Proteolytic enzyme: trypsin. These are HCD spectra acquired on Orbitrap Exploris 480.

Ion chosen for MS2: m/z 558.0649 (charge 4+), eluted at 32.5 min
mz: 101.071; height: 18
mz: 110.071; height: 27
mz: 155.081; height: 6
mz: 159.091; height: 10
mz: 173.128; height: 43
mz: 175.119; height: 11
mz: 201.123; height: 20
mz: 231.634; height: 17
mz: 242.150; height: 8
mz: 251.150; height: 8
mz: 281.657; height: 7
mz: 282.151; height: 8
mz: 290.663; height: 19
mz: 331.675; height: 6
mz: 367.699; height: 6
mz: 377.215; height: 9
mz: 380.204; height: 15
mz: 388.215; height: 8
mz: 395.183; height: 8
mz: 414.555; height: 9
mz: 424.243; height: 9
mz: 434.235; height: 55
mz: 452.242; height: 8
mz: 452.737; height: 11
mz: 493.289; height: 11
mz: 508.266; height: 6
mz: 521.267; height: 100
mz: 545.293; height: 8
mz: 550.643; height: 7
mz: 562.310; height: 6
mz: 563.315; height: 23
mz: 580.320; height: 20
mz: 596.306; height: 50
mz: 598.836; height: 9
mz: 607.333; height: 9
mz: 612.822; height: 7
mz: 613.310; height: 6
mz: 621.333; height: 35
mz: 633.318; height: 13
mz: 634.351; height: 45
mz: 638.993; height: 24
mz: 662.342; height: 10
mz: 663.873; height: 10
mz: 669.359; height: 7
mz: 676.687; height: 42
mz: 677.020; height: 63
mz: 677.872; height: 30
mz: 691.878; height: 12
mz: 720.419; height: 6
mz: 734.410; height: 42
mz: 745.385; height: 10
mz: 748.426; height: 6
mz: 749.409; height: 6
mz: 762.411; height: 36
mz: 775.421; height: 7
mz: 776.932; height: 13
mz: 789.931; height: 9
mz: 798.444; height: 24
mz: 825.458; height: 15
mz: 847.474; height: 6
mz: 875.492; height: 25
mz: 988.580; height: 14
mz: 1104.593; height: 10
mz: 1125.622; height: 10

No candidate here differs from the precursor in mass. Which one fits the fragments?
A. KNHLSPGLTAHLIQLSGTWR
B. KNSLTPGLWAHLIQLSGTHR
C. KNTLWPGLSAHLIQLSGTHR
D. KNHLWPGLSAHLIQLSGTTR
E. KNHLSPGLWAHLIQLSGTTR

Answer E: KNHLSPGLWAHLIQLSGTTR. Matches among the b and y ions: 13 for A, 1 for B, 1 for C, 20 for D and 28 for E.

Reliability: 0.99
Fragment matches: 175.119 (y1); 377.215 (y3); 434.235 (y4); 521.267 (y5); 634.351 (y6); 762.411 (y7); 875.492 (y8); 988.580 (y9); 563.315 (y10^2); 598.836 (y11^2); 691.878 (y12^2); 748.426 (y13^2); 776.932 (y14^2); 825.458 (y15^2); 550.643 (y15^3); 380.204 (b3); 493.289 (b4); 580.320 (b5); 290.663 (b5^2); 367.699 (b7^2); 847.474 (b8); 424.243 (b8^2); 1104.593 (b10); 621.333 (b11^2); 414.555 (b11^3); 677.872 (b12^2); 734.410 (b13^2); 798.444 (b14^2); 745.385 (y7-NH3); 562.310 (b5-H2O); 281.657 (b5-H2O^2); 282.151 (b5-NH3^2); 612.822 (b11-NH3^2); 669.359 (b12-NH3^2); 789.931 (b14-NH3^2); 155.081 (internal PG); 173.128 (internal LS-CO); 201.123 (internal LS); 242.150 (internal IQ); 251.150 (internal HL); 395.183 (internal WAH); 508.266 (internal LWAH); 662.342 (internal PGLWAH); 101.071 (immonium Q); 110.071 (immonium H); 159.091 (immonium W)